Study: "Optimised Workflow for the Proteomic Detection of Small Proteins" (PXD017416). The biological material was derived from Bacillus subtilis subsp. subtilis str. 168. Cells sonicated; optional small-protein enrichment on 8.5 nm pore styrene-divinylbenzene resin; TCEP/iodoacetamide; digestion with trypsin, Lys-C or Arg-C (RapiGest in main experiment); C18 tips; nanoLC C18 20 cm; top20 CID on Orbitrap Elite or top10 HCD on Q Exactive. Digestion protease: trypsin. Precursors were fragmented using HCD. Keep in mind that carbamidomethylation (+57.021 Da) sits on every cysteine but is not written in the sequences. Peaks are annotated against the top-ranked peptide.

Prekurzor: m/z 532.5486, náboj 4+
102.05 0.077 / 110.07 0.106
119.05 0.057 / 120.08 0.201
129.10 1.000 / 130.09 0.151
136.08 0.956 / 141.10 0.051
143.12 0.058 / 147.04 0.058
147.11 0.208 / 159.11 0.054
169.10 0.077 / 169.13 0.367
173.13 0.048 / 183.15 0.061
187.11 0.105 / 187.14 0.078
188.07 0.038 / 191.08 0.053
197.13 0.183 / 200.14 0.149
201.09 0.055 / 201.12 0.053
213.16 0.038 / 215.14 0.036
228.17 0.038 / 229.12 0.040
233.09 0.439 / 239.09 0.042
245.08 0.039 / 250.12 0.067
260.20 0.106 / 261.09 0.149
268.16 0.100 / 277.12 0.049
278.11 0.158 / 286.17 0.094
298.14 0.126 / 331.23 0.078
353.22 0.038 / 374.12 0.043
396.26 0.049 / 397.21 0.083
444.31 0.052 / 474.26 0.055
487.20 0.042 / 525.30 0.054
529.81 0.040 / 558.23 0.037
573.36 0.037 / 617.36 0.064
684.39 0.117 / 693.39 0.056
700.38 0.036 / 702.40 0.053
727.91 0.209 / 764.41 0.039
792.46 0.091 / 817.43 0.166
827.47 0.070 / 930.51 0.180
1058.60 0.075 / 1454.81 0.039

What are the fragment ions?
y1 = 147.11; y2 = 260.20; y3 = 331.23; y4 = 444.31; y5 = 573.36; y6 = 702.40; y7 = 817.43; y8 = 930.51; y9 = 1058.60; y9 2+ = 529.81; y13 = 1454.81; y13 2+ = 727.91; y15 2+ = 827.47; y17 3+ = 617.36; b2 = 278.11; y1-H2O = 129.10; y1-NH3 = 130.09; y6-H2O = 684.39; b2-NH3 = 261.09; a2 = 250.12; int PVA = 268.16; int PAE = 298.14; int DEE = 374.12; int PVAK = 396.26; int PAEV = 397.21; int IDEE = 487.20; int PAEVK = 525.30; imm E = 102.05; imm Y = 136.08

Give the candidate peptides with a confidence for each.
YNPVAKPAEVKIDEELALK (confidence 99%)